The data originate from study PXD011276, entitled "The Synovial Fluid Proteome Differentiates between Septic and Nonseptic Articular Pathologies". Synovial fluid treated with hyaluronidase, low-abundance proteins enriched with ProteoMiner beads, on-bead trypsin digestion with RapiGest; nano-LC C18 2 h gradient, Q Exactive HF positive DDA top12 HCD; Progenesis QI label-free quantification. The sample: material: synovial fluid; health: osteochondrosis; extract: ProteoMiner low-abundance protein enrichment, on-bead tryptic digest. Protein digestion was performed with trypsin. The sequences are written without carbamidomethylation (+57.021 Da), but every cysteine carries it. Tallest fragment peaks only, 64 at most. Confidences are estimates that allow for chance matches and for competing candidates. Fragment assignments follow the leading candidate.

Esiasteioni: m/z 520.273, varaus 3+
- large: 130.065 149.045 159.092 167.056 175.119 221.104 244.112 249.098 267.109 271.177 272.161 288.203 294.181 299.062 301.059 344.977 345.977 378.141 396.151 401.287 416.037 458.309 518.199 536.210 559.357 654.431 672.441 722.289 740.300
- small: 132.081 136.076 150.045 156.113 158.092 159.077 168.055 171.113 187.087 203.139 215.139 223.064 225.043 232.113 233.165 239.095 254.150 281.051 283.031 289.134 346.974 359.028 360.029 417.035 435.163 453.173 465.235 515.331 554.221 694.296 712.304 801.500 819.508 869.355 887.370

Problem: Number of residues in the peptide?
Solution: 13 residues long.

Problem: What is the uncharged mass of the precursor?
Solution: It is 1557.797 Da, since (m/z − 1.00728) × 3 gives that value.

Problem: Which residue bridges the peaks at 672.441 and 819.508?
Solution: A gap of 147.067 fits phenylalanine (F), residue mass 147.068.

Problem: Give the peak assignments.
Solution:
559.357  y5
458.309  y4
672.441  y6
175.119  y1
159.092  imm. W
267.109  b2
249.098  b2-H2O
271.177  y2-NH3
740.300  b6
536.210  b5-H2O
654.431  y6-H2O
722.289  b6-H2O
272.161  internal LTG
288.203  y2
401.287  y3
396.151  b3
378.141  b3-H2O
887.370  b7
554.221  b5
712.304  a6
158.092  y1-NH3
801.500  y7-H2O
254.150  internal LTG-H2O
819.508  y7
159.077  internal GT
435.163  b4-H2O
453.173  b4
869.355  b7-H2O
215.139  internal LT
171.113  internal GI

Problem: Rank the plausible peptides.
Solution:
1) EHEGTWFLTGILR (99%)

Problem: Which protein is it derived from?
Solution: Vitamin K-dependent protein Z (PROZ, F6SR87), residues 366 to 378.

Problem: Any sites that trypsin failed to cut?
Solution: No.

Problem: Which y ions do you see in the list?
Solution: y1, y2, y3, y4, y5, y6 and y7.

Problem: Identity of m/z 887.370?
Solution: mz=887.370; ion=b7; description=the first 7 residues (EHEGTWF), charge 1+